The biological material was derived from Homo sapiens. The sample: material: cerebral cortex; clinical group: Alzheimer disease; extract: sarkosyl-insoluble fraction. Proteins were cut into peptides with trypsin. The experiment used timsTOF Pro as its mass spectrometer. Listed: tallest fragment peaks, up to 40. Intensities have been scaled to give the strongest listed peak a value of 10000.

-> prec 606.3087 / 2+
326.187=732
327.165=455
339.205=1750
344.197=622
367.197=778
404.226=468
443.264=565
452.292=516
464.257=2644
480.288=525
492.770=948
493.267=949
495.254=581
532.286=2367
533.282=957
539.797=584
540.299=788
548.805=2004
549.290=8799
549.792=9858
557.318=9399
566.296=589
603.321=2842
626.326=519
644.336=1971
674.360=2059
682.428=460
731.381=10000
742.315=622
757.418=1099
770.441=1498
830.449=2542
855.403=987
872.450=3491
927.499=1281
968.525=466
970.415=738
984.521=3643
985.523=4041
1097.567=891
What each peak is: 339.205 -> b3-H2O, 344.197 -> y3-H3PO4, 443.264 -> y4-H3PO4, 452.292 -> b4-H2O, 493.267 -> y9-H3PO4(2+), 540.299 -> b5-NH3, 557.318 -> precursor-H3PO4(2+), 644.336 -> y6-H3PO4, 742.315 -> y6, 757.418 -> y7-H3PO4, 770.441 -> b7, 855.403 -> y7, 872.450 -> y8-H3PO4, 970.415 -> y8, 985.523 -> y9-H3PO4
Best candidate: KLDLSNVQS[+79.9663]K
Probability: 0.98
Could also be: none found
Mods: phosphorylation on S9
Cleavages seen: 4 of 9
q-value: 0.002
Taxon: Homo sapiens
Observed mass: 1210.603 Da
Stretches of unproven order: K1-L2, S5-V7, Q8-K10